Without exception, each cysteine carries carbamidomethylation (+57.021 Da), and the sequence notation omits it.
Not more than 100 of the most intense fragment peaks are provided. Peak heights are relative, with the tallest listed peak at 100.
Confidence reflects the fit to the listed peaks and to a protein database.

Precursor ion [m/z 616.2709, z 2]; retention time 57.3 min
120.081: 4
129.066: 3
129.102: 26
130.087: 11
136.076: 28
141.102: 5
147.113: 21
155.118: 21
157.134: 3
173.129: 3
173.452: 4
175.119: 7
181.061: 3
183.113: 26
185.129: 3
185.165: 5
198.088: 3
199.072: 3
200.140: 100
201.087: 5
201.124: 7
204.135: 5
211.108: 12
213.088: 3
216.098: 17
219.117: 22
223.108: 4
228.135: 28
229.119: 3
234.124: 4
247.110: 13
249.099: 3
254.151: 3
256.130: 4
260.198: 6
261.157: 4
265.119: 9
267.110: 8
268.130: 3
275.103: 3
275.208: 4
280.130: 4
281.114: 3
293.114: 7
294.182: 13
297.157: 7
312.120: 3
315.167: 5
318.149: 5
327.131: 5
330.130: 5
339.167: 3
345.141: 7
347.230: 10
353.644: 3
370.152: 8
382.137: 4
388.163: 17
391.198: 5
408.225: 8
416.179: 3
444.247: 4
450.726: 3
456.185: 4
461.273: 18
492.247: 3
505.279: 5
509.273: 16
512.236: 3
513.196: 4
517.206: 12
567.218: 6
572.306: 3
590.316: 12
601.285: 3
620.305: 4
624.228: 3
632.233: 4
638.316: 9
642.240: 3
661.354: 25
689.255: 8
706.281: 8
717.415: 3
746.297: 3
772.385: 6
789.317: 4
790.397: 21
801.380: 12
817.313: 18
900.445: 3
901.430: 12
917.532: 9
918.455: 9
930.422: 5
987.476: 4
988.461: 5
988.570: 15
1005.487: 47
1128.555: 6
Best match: YYDEAESNLK (0.90)
Molecular formula: C54H78N12O21 | Share of listed intensity explained: 20% | Cleavages seen: 6 of 9 | Stretches of unproven order: Y1-D3, S7-N8
Labelled peaks: 136.076 imm(Y), 129.102 y(1)-H2O, 661.354 y(6), 790.397 y(7), 147.113 y(1), 461.273 y(4), 590.316 y(5), 130.087 y(1)-NH3, 772.385 y(7)-H2O, 260.198 y(2), 444.247 y(4)-NH3, 642.240 b(5), 572.306 y(5)-H2O, 624.228 b(5)-H2O

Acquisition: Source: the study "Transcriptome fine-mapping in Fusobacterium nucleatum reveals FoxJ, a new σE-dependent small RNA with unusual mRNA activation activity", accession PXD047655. The sample was sourced from Fusobacterium nucleatum subsp. nucleatum ATCC 23726. The sample: strain: ATCC 23726; material: cells; genome: NZ_CP028109.1. Proteins were proteolysed with trypsin. Data were collected with HCD fragmentation on Orbitrap Fusion.